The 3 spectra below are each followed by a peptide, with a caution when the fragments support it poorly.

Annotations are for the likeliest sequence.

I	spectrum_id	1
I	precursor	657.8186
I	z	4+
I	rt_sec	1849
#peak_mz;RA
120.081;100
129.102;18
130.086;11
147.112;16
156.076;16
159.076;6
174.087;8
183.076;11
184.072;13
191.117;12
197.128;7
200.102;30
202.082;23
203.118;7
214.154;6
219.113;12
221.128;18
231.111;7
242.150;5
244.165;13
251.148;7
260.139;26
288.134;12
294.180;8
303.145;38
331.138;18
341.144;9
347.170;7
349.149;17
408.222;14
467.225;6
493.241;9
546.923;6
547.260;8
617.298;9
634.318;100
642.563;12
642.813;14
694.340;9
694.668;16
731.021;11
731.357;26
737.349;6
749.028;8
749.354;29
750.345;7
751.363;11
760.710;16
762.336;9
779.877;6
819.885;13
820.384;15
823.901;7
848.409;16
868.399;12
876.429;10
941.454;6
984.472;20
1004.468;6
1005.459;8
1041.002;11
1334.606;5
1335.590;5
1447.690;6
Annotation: {"y1 +K": 147.112, "y2 +F": 294.180, "y3 +N": 408.222, "y5 +PE": 634.318, "y6 +D": 749.354, "y7 +V": 848.409, "y8++ +H": 493.241, "y12++": 751.363, "y13++ +H": 819.885, "y13+++": 546.923, "y14++ +L": 876.429, "y16++ +SE": 984.472, "y17++ +L": 1041.002, "y17+++": 694.340, "y19+++ +AQ": 760.710, "b2 +[+43.0058]-GT": 202.082, "b3 +F": 349.149, "y1-H2O": 129.102, "y1-NH3": 130.086, "y5-NH3": 617.298, "b2-H2O": 184.072, "b3-H2O": 331.138, "a2": 174.087, "FA-CO internal": 191.117, "AQ internal": 200.102, "QL-CO internal": 214.154, "FA internal": 219.113, "QL internal": 242.150, "LH internal": 251.148, "PEN internal": 341.144, "FAQ internal": 347.170, "SELH internal": 467.225, "immonium F": 120.081, "y13+++ iso1": 547.260, "y17+++ iso1": 694.668, "y13++ iso1": 820.384}
Potential peptides:
* [+43.0058]-GTFAQLSELHC[+57.0215]DKLHVDPENFK (prob. 80%)

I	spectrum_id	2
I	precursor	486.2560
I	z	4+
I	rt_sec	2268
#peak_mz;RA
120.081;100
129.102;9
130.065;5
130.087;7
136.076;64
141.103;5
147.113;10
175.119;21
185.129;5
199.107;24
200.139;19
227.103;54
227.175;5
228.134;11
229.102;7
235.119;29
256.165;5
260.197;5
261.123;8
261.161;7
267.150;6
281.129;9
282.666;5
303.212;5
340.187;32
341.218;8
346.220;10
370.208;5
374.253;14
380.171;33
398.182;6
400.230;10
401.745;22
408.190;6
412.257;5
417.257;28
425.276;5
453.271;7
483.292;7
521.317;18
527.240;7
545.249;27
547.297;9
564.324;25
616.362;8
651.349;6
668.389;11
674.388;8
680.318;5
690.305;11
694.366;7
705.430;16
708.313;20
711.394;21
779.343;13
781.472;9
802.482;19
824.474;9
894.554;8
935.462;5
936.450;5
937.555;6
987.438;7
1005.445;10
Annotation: {"y1 +R": 175.119, "y2 +K[+43.0058]": 346.220, "y3 +A": 417.257, "y4 +F": 564.324, "y4++": 282.666, "y5 +F": 711.394, "y6 +L": 824.474, "y7 +L": 937.555, "b2 +HP": 235.119, "b3 +Y": 398.182, "b4 +F": 545.249, "b5 +Y": 708.313, "b6 +A": 779.343, "b8 +PE": 1005.445, "y3-NH3": 400.230, "y4-NH3": 547.297, "y5-NH3": 694.366, "b3-H2O": 380.171, "b4-H2O": 527.240, "b5-H2O": 690.305, "b8-H2O": 987.438, "a5": 680.318, "PE-CO internal": 199.107, "PE internal": 227.103, "LL internal": 227.175, "PY internal": 261.123, "LF internal": 261.161, "PEL internal": 340.187, "PYF internal": 408.190, "PELL internal": 453.271, "immonium F": 120.081, "immonium Y": 136.076}
Potential peptides:
* HPYFYAPELLFFAK[+43.0058]R (prob. 90%)
PTMs: carbamylation on K14; Chemical formula: C97H132N22O21; Calculated monoisotopic mass: 1940.9937 Da; Backbone bonds with an ion: 12 of 14; Organism: Homo sapiens

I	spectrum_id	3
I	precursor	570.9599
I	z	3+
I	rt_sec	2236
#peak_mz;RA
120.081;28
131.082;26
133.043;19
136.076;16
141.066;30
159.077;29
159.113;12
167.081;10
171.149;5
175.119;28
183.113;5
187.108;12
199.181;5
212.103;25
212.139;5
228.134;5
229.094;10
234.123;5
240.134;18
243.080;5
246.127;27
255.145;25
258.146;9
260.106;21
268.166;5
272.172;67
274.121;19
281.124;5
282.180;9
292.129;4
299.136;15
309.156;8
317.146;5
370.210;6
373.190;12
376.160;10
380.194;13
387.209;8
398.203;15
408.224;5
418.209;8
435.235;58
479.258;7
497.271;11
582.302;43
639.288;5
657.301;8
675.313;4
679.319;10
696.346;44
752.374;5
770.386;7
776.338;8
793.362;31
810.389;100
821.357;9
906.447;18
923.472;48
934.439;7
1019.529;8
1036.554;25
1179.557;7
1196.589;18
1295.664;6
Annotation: {"y1 +R": 175.119, "y2 +P": 272.172, "y3 +Y": 435.235, "y4 +F": 582.302, "y5 +N": 696.346, "y6 +N": 810.389, "y7 +L": 923.472, "y8 +L": 1036.554, "y9 +C[+57.0215]": 1196.589, "y10 +V": 1295.664, "b2 +GT": 159.077, "b4 +AS": 317.146, "b7 +VVC[+57.0215]": 675.313, "y2-NH3": 255.145, "y3-NH3": 418.209, "y5-NH3": 679.319, "y6-NH3": 793.362, "y7-NH3": 906.447, "y8-NH3": 1019.529, "y9-NH3": 1179.557, "b2-H2O": 141.066, "b3-H2O": 212.103, "b4-H2O": 299.136, "b5-H2O": 398.203, "b6-H2O": 497.271, "b7-H2O": 657.301, "b8-H2O": 770.386, "a2": 131.082, "SV-CO internal": 159.113, "SV internal": 187.108, "LN internal": 228.134, "NN internal": 229.094, "ASV-H2O internal": 240.134, "C[+57.0215]L-CO internal": 246.127, "ASV internal": 258.146, "VC[+57.0215] internal": 260.106, "C[+57.0215]L internal": 274.121, "VC[+57.0215]L internal": 373.190, "NNF internal": 376.160, "C[+57.0215]LL internal": 387.209, "immonium F": 120.081, "immonium C(cam)": 133.043, "immonium Y": 136.076}
Potential peptides:
* GTASVVC[+57.0215]LLNNFYPR (prob. 99%)
PTMs: carbamidomethylation on C7; Chemical formula: C76H119N21O22S; Calculated monoisotopic mass: 1709.8559 Da; Backbone bonds with an ion: 12 of 14; Peptide ends: one end was not made by the enzyme

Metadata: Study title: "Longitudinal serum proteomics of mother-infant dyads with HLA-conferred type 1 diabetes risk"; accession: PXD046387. The sample was obtained from Homo sapiens. Sample details: material: cord blood serum; clinical group: HLA-conferred type 1 diabetes risk; time: birth. The proteins underwent trypsin digestion. Run on Q Exactive HF, fragmented with HCD.